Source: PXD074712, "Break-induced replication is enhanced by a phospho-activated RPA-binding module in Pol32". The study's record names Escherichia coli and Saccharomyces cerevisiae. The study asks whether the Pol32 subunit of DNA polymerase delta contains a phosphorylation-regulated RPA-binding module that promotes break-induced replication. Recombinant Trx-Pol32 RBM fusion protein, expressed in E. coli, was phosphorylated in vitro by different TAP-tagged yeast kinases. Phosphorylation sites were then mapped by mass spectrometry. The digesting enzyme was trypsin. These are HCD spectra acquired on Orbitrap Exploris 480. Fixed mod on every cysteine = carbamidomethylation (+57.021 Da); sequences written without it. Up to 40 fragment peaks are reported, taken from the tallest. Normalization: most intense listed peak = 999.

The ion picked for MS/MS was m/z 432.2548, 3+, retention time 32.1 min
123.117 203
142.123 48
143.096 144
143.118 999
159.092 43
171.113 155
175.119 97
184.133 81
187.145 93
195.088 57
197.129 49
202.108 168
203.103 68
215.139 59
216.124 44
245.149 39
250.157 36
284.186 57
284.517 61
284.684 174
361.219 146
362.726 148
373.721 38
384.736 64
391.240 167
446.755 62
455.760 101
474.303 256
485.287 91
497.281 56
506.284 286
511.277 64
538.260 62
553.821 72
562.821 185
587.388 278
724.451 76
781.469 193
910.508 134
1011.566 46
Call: GILTEGHLISVR, very high
Modified residues: none; Calculated mass: 1293.7405 Da; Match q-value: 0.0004; Taxon: Escherichia coli; Measured neutral mass: 1293.743 Da; Residues whose order the peaks leave open: G1-I2, S10-V11
Annotation: 175.12 y_1, 361.22 y_3, 474.30 y_4, 587.39 y_5, 724.45 y_6, 362.73 y_6++, 781.47 y_7, 391.24 y_7++, 910.51 y_8, 455.76 y_8++, 1011.57 y_9, 506.28 y_9++, 562.82 y_10++, 171.11 b_2, 446.76 y_8-H2O++, 497.28 y_9-H2O++, 553.82 y_10-H2O++, 143.12 a_2, 187.15 internal LT-CO, 195.09 internal GH, 197.13 internal LT-H2O, 215.14 internal LT